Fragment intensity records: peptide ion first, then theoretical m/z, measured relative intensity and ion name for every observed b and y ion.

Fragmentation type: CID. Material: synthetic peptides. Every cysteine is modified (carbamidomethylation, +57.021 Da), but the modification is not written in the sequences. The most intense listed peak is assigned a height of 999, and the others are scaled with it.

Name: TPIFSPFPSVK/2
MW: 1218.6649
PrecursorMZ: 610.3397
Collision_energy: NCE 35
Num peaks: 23
199.108 50 b2
246.181 20 y2
289.171 20 y5²⁺
312.192 240 b3
333.213 30 y3
337.697 30 y6²⁺
381.213 70 y7²⁺
430.266 210 y4
454.747 30 y8²⁺
459.260 230 b4
511.289 200 y9²⁺
546.292 210 b5
559.816 589 y10²⁺
577.334 90 y5
643.345 10 b6
674.387 649 y6
761.419 989 y7
790.413 140 b7
887.466 30 b8
908.488 999 y8
974.498 30 b9
1021.572 290 y9
1073.567 120 b10

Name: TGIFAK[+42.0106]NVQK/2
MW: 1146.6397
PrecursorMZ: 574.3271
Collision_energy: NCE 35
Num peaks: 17
272.160 270 b3
275.171 100 y2
374.240 80 y3
419.229 140 b4
438.751 340 y7²⁺
488.283 330 y4
490.266 190 b5
495.293 280 y8²⁺
523.803 10 y9²⁺
658.388 500 y5
660.372 170 b6
729.425 599 y6
774.414 30 b7
873.483 160 b8
876.494 999 y7
989.578 20 y8
1001.541 330 b9

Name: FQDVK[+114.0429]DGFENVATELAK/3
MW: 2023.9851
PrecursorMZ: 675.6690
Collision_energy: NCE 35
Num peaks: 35
218.150 20 y2
276.134 130 b2
316.684 10 y6²⁺
331.234 20 y3
366.219 20 y7²⁺
391.161 100 b3
423.240 20 y8²⁺
424.201 20 b6²⁺
452.712 10 b7²⁺
460.277 70 y4
487.761 20 y9²⁺
490.230 200 b4
526.246 40 b8²⁺
561.324 200 y5
589.806 50 y11²⁺
590.767 110 b9²⁺
632.361 999 y6
647.320 200 y12²⁺
697.323 280 b11²⁺
731.430 110 y7
732.367 150 b5
768.389 220 y13²⁺
783.365 50 b13²⁺
817.923 80 y14²⁺
845.473 200 y8
847.394 110 b6
875.436 340 y15²⁺
904.416 120 b7
939.466 60 y16²⁺
974.515 70 y9
1051.484 40 b8
1178.605 20 y11
1180.527 30 b9
1293.632 10 y12
1294.570 10 b10

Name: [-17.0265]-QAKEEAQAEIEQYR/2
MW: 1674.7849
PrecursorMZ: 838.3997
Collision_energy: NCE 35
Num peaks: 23
311.171 50 b3
338.182 80 y2
440.214 210 b4
466.241 270 y3
541.262 20 b10²⁺
569.257 160 b5
595.283 509 y4
605.783 20 b11²⁺
640.294 150 b6
708.367 599 y5
747.365 150 y12²⁺
751.344 110 b13²⁺
768.352 130 b7
908.447 999 y7
968.432 120 b9
1036.506 589 y8
1081.516 120 b10
1107.543 689 y9
1210.559 90 b11
1236.585 390 y10
1338.617 50 b12
1365.628 160 y11
1501.681 30 b13

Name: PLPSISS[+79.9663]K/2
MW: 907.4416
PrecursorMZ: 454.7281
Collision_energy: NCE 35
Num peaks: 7
211.144 220 b2
301.133 40 y5²⁺
349.660 140 y6²⁺
401.143 10 y3
406.202 999 y7²⁺
601.259 70 y5
698.312 480 y6